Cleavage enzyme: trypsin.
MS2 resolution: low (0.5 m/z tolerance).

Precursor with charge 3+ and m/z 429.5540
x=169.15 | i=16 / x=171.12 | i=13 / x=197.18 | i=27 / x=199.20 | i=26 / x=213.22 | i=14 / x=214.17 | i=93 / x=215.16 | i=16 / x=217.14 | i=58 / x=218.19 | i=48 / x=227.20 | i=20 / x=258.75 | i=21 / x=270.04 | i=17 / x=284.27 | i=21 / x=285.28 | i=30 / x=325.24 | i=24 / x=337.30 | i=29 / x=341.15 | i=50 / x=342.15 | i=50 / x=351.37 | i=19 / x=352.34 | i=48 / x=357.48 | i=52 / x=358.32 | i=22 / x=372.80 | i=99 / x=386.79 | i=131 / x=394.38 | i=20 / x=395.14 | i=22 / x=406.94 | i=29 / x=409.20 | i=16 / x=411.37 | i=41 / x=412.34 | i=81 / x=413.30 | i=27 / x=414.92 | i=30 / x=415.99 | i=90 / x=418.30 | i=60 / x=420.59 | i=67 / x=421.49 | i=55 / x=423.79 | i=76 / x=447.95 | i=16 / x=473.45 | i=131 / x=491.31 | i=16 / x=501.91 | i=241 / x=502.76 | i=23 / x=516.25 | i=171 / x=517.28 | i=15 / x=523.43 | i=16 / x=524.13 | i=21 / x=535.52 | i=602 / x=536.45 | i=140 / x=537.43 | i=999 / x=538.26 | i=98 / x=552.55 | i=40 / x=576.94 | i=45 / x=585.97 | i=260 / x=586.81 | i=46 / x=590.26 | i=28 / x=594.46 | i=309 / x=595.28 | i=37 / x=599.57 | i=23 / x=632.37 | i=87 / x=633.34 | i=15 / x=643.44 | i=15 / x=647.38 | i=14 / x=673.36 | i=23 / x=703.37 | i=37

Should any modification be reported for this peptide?
No modification to report.

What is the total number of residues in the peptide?
11 residues.

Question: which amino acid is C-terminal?
R (arginine).

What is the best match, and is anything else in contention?
VNAGDEYIHLR
ID confidence: 99%

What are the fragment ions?
mz,ion
214.17,b2
342.15,b4
415.99,y6++
473.45,y7++
501.91,y8++
537.43,y9++
594.46,y10++

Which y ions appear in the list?
y6, y7, y8, y9 and y10.

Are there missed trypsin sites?
Zero.

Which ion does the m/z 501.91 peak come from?
The ion observed at m/z 501.91 is y8++. It represents the last 8 residues (GDEYIHLR), charge 2+.